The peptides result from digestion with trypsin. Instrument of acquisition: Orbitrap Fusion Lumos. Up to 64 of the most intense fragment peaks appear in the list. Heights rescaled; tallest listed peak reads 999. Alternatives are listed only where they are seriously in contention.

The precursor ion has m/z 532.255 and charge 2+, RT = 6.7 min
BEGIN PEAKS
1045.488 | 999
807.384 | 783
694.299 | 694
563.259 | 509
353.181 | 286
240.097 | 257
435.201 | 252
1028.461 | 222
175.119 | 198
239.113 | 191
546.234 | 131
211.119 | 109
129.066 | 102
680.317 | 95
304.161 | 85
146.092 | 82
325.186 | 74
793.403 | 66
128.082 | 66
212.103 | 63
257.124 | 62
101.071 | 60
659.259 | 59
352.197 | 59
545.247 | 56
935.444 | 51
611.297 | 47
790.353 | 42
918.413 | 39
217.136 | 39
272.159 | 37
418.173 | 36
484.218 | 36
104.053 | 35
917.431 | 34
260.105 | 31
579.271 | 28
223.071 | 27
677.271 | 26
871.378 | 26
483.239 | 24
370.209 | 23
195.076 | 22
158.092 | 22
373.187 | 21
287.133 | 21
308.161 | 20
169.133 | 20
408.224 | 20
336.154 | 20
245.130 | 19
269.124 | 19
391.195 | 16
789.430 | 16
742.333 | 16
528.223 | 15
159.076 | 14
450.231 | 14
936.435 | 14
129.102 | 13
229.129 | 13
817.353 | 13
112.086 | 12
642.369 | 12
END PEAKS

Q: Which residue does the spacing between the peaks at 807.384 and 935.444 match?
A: They sit 128.060 apart, and that matches glutamine (Q) (residue mass 128.059).

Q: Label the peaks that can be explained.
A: y_1 at 175.119; y_2 at 304.161; y_3 at 435.201; y_4 at 563.259; y_5 at 694.299; y_6 at 807.384; y_7 at 935.444; b_2 at 257.124; b_3 at 370.209; y_1-17 at 158.092; y_2-17 at 287.133; y_3-17 at 418.173; y_4-18 at 545.247; y_4-17 at 546.234; y_5-17 at 677.271; y_6-17 at 790.353; y_7-18 at 917.431; y_7-17 at 918.413; b_2-18 at 239.113; b_2-17 at 240.097; b_3-18 at 352.197; b_3-17 at 353.181; b_4-18 at 483.239; b_4-17 at 484.218; b_5-18 at 611.297; b_6-18 at 742.333; b_7-18 at 871.378; a_1 at 101.071; a_2 at 229.129; internal-LM-28 at 217.136; internal-LM at 245.130; internal-MQ at 260.105; internal-QLM at 373.187; M immonium at 104.053; R-17 immonium at 112.086

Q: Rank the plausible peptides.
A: QQLMQMER
ID confidence: firm, 99%
Runners-up: -